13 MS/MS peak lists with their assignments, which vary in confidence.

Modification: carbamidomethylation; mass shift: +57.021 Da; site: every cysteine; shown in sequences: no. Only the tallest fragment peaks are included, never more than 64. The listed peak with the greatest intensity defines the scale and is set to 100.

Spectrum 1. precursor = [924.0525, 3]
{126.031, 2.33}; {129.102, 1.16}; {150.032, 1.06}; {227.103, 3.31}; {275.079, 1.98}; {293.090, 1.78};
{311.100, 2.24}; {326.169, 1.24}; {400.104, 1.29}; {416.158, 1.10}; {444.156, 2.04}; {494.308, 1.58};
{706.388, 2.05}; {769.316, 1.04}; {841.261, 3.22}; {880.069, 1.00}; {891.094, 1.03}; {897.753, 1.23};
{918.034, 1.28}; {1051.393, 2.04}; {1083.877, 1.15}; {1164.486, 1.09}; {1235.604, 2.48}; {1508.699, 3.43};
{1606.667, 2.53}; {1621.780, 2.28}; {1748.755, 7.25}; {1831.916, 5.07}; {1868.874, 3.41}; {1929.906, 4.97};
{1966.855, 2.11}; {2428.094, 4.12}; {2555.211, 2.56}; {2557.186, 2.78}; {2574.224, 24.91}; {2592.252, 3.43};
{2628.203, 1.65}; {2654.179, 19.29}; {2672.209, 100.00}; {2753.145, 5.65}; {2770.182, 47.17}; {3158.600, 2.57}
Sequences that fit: {"DEGKES[Phospho]DPILGTDGS[Phospho]GDDEKAPLHK": 0.80, "DEGKES[Phospho]DPILGT[Phospho]DGSGDDEKAPLHK": 0.10}
Localization is not certain.
What each peak is for the leading candidate: 494.308 (y4); 1606.667 (y15); 1929.906 (y18); 841.261 (b7); 1051.393 (b9); 1164.486 (b10); 129.102 (y1-H2O); 1235.604 (y12-H3PO4); 1508.699 (y15-H3PO4); 1621.780 (y16-H3PO4); 1831.916 (y18-H3PO4); 2428.094 (y23-H3PO4); 2557.186 (y24-H3PO4); 918.034 (precursor-H2O^3+)

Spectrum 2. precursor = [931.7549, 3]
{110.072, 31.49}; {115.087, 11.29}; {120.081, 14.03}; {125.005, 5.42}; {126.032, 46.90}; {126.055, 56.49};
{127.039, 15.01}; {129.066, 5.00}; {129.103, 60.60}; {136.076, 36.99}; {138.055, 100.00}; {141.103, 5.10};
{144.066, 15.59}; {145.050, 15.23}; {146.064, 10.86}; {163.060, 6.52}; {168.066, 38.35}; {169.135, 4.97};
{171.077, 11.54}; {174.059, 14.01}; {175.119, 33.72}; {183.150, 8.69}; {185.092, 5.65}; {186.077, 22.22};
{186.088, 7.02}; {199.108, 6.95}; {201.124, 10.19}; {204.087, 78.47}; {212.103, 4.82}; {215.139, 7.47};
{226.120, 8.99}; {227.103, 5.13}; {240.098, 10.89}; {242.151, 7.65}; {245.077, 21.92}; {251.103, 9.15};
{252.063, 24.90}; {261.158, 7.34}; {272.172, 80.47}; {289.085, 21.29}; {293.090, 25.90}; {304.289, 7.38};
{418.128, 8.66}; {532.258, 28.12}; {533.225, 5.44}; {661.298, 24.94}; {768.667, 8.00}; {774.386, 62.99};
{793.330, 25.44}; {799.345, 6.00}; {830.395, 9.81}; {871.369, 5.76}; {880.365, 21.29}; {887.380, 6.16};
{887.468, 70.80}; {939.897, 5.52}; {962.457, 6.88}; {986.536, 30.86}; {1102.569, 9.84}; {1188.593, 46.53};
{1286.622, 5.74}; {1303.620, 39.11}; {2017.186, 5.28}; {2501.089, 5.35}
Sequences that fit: {"[Acetyl]-MDEQKHS[Phospho]PSISKDSDVLLEMEPR": 0.90}
What each peak is: 175.119 (y1); 272.172 (y2); 532.258 (y4); 661.298 (y5); 774.386 (y6); 887.468 (y7); 986.536 (y8); 1188.593 (y10); 1303.620 (y11); 174.059 (b1); 289.085 (b2); 418.128 (b3); 793.330 (b6-H2O); 880.365 (b7-H3PO4); 146.064 (a1); 185.092 (int. PS); 199.108 (int. EP-CO); 201.124 (int. SI); 227.103 (int. EP); 245.077 (int. DE); 110.072 (imm. H)

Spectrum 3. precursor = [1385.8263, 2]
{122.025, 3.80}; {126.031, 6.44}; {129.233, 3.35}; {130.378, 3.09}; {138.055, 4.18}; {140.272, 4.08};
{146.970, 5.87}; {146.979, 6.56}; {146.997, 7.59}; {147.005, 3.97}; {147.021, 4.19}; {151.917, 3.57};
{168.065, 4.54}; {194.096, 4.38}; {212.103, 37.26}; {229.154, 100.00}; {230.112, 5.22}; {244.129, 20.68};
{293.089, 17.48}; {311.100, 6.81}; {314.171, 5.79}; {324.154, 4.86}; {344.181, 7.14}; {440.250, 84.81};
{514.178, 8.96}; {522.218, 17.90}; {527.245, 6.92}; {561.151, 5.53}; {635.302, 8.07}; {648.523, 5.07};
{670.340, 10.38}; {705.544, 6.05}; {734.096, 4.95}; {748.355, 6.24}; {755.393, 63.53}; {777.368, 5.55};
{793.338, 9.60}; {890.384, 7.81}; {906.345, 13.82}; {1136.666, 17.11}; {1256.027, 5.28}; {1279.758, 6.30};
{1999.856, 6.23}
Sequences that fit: unknown

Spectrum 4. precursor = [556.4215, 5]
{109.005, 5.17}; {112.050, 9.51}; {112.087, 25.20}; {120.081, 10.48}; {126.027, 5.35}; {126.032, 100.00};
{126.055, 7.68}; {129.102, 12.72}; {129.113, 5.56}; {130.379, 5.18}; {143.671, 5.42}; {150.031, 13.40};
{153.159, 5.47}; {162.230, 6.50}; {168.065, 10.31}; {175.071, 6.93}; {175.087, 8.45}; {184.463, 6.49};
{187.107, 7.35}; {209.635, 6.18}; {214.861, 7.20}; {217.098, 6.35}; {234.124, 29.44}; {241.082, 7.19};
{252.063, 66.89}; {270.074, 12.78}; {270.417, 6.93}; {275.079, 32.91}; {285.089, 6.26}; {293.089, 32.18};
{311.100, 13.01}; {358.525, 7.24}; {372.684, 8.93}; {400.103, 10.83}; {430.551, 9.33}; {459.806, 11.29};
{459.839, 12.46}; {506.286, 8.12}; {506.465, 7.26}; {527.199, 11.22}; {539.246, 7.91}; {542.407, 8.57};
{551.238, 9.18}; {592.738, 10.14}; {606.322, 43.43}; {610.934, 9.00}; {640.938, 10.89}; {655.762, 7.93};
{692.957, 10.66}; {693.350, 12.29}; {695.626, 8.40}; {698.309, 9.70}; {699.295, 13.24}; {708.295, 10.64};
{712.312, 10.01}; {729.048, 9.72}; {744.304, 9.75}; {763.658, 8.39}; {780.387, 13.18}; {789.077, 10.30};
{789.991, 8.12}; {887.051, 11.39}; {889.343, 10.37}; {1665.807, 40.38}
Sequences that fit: not identified

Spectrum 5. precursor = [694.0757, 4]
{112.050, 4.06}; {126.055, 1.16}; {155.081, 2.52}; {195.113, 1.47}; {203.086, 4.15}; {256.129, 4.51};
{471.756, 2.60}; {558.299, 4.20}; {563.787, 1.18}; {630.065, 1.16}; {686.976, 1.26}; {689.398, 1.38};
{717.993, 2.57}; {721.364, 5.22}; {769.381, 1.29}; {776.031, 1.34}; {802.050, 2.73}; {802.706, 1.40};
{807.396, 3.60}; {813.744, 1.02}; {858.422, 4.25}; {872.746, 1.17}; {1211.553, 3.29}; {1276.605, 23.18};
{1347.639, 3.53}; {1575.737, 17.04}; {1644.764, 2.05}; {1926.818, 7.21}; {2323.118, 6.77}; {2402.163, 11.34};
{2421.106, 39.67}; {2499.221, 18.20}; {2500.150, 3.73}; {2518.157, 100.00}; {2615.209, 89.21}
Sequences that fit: {"TGPPPTAPKPSS[Phospho]PMAPAYSHYTGGPAR": 0.80, "TGPPPTAPKPS[Phospho]SPMAPAYSHYTGGPAR": 0.05}
Localization is not certain.
What each peak is for the leading candidate: 558.299 (y6); 721.364 (y7); 858.422 (y8); 1276.605 (y12); 1347.639 (y13); 1575.737 (y15); 1926.818 (y18); 717.993 (y20^3+); 2421.106 (y23); 2518.157 (y24); 2615.209 (y25); 256.129 (b3); 1644.764 (y16-H3PO4); 2323.118 (y23-H3PO4); 2500.150 (y24-H2O); 155.081 (int. GP); 195.113 (int. PP); 203.086 (int. MA)

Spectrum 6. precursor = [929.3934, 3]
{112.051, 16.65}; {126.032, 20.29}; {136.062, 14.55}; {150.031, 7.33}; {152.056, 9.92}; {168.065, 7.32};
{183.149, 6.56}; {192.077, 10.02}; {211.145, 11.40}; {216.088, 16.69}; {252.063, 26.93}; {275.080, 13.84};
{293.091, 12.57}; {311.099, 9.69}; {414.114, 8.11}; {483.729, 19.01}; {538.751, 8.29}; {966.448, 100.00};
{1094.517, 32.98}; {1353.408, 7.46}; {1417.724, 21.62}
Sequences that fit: {"QEPSDSDADENT[Phospho]PLIQPSSSSSTTGR": 0.25, "QEPS[Phospho]DSDADENTPLIQPSSSSSTTGR": 0.20, "QEPSDS[Phospho]DADENTPLIQPSSSSSTTGR": 0.15, "anything else": 0.40}
Localization is not certain.
What each peak is for the leading candidate: 966.448 (y10); 483.729 (y10^2+); 1094.517 (y11); 1417.724 (y14); 538.751 (y11-H2O^2+); 183.149 (int. PL-CO); 211.145 (int. PL)

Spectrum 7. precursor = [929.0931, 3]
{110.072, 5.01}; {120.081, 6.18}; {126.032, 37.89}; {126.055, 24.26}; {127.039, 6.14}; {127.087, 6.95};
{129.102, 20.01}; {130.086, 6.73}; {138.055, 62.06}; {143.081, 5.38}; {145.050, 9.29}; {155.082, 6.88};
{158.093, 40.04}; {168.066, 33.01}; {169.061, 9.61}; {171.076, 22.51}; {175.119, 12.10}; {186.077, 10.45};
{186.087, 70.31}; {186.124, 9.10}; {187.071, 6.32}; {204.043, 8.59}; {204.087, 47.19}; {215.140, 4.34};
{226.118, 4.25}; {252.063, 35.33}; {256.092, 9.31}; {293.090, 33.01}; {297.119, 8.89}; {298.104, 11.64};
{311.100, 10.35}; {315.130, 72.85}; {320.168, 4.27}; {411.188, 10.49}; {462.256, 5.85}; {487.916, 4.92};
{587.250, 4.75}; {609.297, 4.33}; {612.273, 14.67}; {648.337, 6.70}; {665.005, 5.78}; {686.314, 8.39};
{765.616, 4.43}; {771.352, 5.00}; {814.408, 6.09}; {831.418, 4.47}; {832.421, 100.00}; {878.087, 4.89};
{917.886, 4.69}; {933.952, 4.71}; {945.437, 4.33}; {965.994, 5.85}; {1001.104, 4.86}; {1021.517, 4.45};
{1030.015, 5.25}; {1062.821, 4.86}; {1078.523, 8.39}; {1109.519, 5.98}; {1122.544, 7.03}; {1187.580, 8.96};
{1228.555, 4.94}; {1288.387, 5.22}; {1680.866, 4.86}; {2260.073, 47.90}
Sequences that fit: {"NAEISDQNSEGKTNS[Phospho]LGKPSWSEVK": 0.50, "NAEISDQNS[Phospho]EGKTNSLGKPSWSEVK": 0.15, "NAEISDQNSEGKT[Phospho]NSLGKPSWSEVK": 0.15, "anything else": 0.20}
Localization is not certain.
What each peak is for the leading candidate: 462.256 (y4); 648.337 (y5); 832.421 (y7); 186.087 (b2); 315.130 (b3); 129.102 (y1-H2O); 130.086 (y1-NH3); 814.408 (y7-H2O); 2260.073 (y21-H3PO4); 169.061 (b2-NH3); 297.119 (b3-H2O); 298.104 (b3-NH3); 411.188 (b4-NH3); 158.093 (a2); 186.124 (int. GK); 187.071 (int. EG); 587.250 (int. PSWSE); 686.314 (int. PSWSEV)

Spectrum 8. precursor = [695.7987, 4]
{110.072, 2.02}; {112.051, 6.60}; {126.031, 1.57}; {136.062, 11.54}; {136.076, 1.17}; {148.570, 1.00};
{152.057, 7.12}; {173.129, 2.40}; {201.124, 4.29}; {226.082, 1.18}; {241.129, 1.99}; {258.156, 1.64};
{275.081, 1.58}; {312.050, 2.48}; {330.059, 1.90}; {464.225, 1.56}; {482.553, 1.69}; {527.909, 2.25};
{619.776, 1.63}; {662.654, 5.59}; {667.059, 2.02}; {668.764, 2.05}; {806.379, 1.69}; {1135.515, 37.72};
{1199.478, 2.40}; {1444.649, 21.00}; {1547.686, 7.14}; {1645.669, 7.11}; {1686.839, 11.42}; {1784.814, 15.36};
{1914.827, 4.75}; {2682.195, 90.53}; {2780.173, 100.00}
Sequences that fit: {"TRPTS[Phospho]QDFADHPPDLRDGDDMTGR": 0.60, "TRPT[Phospho]SQDFADHPPDLRDGDDMTGR": 0.30}
Localization is not certain.
What each peak is for the leading candidate: 464.225 (y4); 1135.515 (y10); 1444.649 (y13); 527.909 (y14^3+); 258.156 (b2); 1199.478 (b10); 668.764 (b11^2+); 1645.669 (b14); 1914.827 (b16); 241.129 (b2-NH3); 619.776 (b11-H3PO4^2+); 1547.686 (b14-H3PO4); 2780.173 (precursor); 110.072 (imm. H)

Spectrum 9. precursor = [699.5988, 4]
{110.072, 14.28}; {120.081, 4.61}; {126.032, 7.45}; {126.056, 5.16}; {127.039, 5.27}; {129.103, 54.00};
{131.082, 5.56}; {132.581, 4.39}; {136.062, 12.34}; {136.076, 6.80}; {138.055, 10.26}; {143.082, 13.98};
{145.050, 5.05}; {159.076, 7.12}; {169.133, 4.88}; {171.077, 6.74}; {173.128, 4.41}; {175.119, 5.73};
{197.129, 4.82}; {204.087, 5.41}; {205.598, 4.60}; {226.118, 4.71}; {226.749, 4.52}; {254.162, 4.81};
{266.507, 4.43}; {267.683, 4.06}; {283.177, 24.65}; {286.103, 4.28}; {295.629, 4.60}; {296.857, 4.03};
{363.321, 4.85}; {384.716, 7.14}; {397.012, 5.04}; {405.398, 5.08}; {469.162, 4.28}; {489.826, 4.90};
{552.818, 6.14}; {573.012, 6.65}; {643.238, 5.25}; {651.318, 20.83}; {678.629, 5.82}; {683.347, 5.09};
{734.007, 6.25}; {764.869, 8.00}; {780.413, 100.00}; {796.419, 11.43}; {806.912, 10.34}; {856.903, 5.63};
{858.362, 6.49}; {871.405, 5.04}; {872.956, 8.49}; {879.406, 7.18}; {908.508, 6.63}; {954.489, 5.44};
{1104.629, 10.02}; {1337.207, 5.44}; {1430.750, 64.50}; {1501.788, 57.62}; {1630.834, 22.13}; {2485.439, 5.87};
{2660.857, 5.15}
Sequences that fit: {"ASPGKPESSLLEAGAES[Phospho]PVKPTAQHAR": 0.90}
What each peak is: 175.119 (y1); 780.413 (y7); 908.508 (y8); 1104.629 (y10); 552.818 (y10^2+); 764.869 (y14^2+); 159.076 (b2); 954.489 (b10); 1430.750 (y14-H3PO4); 1501.788 (y15-H3PO4); 1630.834 (y16-H3PO4); 131.082 (a2); 169.133 (int. PV-CO); 197.129 (int. PV); 283.177 (int. PGK); 110.072 (imm. H)

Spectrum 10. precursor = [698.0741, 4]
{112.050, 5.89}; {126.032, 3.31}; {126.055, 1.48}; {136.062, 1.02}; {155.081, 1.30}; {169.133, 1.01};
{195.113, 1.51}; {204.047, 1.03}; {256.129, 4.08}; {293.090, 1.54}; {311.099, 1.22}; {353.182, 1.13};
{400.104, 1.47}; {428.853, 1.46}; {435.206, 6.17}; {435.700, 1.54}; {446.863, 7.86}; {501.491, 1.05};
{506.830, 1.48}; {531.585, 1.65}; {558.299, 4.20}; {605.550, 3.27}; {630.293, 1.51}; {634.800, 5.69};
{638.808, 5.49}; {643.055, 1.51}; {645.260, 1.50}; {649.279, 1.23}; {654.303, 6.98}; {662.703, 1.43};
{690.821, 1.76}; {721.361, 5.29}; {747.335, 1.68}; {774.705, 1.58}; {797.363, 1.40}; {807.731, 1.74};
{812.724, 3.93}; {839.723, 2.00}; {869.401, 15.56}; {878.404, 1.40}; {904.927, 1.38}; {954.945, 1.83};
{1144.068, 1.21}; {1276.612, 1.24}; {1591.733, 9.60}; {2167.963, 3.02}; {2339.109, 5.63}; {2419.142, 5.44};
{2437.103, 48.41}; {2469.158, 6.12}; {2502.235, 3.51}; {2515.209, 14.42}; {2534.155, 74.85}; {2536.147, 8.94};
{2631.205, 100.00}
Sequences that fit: {"TGPPPTAPKPSS[Phospho]PM[Oxidation]APAYSHYTGGPAR": 0.65, "TGPPPTAPKPS[Phospho]SPM[Oxidation]APAYSHYTGGPAR": 0.15, "TGPPPT[Phospho]APKPSSPM[Oxidation]APAYSHYTGGPAR": 0.05}
Localization is not certain.
What each peak is for the leading candidate: 558.299 (y6); 721.361 (y7); 1276.612 (y12); 638.808 (y12^2+); 1591.733 (y15); 2167.963 (y20); 2437.103 (y23); 2534.155 (y24); 2631.205 (y25); 256.129 (b3); 353.182 (b4); 797.363 (b23^3+); 630.293 (y12-NH3^2+); 2339.109 (y23-H3PO4); 155.081 (int. GP); 195.113 (int. PP)

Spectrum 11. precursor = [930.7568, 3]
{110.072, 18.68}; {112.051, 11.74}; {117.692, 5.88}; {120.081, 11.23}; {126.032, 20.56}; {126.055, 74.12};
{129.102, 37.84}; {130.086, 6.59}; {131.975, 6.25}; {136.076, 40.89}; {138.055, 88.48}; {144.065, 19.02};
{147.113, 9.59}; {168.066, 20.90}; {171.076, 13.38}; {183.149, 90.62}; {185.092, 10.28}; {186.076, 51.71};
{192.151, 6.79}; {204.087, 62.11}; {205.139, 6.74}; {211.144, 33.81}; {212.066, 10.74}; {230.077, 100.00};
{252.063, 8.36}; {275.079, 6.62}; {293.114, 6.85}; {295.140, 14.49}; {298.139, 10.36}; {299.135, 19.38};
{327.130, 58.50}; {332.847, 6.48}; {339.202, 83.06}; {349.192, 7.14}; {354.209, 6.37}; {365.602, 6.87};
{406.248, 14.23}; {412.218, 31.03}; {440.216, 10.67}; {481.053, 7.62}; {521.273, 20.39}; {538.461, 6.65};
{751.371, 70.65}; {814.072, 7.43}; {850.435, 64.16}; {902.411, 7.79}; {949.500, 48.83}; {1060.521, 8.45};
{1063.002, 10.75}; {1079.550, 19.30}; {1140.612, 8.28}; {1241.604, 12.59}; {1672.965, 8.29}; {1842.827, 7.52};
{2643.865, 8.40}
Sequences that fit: {"DNPIQPSQTSSGS[Phospho]GLYEVVTEDMKK": 0.25, "DNPIQPS[Phospho]QTSSGSGLYEVVTEDMKK": 0.20, "DNPIQPSQTSS[Phospho]GSGLYEVVTEDMKK": 0.20, "DNPIQPSQTS[Phospho]SGSGLYEVVTEDMKK": 0.20, "anything else": 0.15}
Localization is not certain.
What each peak is for the leading candidate: 147.113 (y1); 406.248 (y3); 521.273 (y4); 751.371 (y6); 850.435 (y7); 949.500 (y8); 1241.604 (y10); 230.077 (b2); 327.130 (b3); 440.216 (b4); 129.102 (y1-H2O); 130.086 (y1-NH3); 1060.521 (y9-H2O); 1063.002 (y20-H3PO4^2+); 212.066 (b2-H2O); 299.135 (a3); 412.218 (a4); 339.202 (int. PIQ); 136.076 (imm. Y)

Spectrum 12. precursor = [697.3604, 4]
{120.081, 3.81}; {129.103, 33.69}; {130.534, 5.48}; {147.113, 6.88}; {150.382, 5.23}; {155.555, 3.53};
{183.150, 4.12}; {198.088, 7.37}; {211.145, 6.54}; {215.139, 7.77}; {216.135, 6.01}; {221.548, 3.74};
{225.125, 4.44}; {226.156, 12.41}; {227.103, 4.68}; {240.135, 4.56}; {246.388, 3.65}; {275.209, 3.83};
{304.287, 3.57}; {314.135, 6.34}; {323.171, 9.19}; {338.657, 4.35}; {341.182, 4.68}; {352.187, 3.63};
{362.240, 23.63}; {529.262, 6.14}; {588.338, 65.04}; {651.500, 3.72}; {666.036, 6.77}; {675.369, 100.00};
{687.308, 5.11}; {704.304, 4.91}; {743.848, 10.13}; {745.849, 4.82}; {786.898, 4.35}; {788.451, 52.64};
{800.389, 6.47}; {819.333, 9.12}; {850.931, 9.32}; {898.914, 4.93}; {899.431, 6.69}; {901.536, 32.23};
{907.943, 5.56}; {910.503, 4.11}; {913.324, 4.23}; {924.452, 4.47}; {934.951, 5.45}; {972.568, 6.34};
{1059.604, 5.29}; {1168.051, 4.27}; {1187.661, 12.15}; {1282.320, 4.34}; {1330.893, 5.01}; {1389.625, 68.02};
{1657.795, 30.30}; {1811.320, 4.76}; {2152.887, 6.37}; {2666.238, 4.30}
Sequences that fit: {"KPDS[Phospho]PVDKVIDDPLGASALLSPESKK": 0.99}
What each peak is: 147.113 (y1); 275.209 (y2); 362.240 (y3); 588.338 (y5); 675.369 (y6); 788.451 (y7); 901.536 (y8); 972.568 (y9); 1059.604 (y10); 1187.661 (y12); 226.156 (b2); 341.182 (b3); 704.304 (b6); 819.333 (b7); 1389.625 (b12); 743.848 (b13^2+); 800.389 (b14^2+); 907.943 (b17^2+); 129.103 (y1-H2O); 323.171 (b3-H2O); 899.431 (b17-NH3^2+); 934.951 (b18-NH3^2+); 183.150 (int. PL-CO); 211.145 (int. PL); 216.135 (int. SK); 227.103 (int. PE); 314.135 (int. SPE)

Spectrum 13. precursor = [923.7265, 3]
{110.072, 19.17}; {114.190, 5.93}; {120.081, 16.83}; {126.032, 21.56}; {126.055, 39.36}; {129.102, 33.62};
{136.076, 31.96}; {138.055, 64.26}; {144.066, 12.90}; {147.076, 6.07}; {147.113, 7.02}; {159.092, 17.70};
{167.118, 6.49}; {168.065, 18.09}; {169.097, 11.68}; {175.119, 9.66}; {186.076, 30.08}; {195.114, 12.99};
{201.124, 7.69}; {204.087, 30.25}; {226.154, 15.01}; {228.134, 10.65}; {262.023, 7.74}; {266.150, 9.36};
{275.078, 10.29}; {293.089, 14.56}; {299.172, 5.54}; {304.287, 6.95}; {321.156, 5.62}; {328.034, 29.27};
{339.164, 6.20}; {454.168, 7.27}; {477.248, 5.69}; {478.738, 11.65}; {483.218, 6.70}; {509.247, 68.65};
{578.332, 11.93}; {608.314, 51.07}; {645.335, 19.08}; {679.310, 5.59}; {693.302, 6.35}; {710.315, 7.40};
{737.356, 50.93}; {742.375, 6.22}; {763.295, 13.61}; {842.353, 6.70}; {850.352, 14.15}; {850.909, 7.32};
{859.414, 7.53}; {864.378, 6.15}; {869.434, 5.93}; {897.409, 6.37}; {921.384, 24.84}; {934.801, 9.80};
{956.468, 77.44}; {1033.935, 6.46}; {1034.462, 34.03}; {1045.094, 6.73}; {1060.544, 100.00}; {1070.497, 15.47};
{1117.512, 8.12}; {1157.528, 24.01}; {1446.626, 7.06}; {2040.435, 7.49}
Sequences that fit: {"ET[Phospho]PKGSDENLTASSDSFWEVGNYR": 0.55, "ETPKGS[Phospho]DENLTASSDSFWEVGNYR": 0.25, "ETPKGSDENLT[Phospho]ASSDSFWEVGNYR": 0.05}
Localization is not certain.
What each peak is for the leading candidate: 175.119 (y1); 509.247 (y4); 608.314 (y5); 737.356 (y6); 1070.497 (y8); 1157.528 (y9); 1446.626 (y12); 321.156 (y2-NH3); 120.081 (imm. F); 136.076 (imm. Y); 159.092 (imm. W)

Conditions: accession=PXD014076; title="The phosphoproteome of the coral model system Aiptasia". Sampled organism(s): Exaiptasia diaphana. Recorded for this sample: material: whole anemones; extract: TiO2 phosphopeptide enrichment after high pH fractionation. The digest was prepared with trypsin. These are deconvoluted peaks, so an ion of higher charge, the precursor included, can appear at its 1+ m/z.